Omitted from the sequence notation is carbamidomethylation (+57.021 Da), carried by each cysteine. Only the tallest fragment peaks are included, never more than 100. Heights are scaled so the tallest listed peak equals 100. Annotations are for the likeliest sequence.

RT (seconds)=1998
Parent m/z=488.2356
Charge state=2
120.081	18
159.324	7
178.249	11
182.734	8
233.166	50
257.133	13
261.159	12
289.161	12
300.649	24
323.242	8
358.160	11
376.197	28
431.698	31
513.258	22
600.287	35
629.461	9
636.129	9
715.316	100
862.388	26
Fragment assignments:
y2 +NR	289.161
y3 +S	376.197
y4 +H	513.258
y4^2	257.133
y5^2 +S	300.649
y6 +D	715.316
y6^2	358.160
y7 +F	862.388
y7^2	431.698
b2 +LF	261.159
b5 +DSH	600.287
a2	233.166
imm(F)	120.081
Possible sequences: {"LFDSHSNR": "99%"}
Calculated monoisotopic mass: 974.4570 Da | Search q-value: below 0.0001 | Protein match: Chitin-binding domain protein cbd-1 (cbd-1, O45599) | Protein positions: 1065-1072 | Protein's organism: Caenorhabditis elegans | Observed mass: 974.457 Da | Order not shown by the fragments: N7-R8

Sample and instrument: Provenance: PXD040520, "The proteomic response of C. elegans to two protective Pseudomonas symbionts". Taxonomy: Caenorhabditis elegans. Digestion was done with trypsin. Setup: Orbitrap Fusion Lumos, HCD.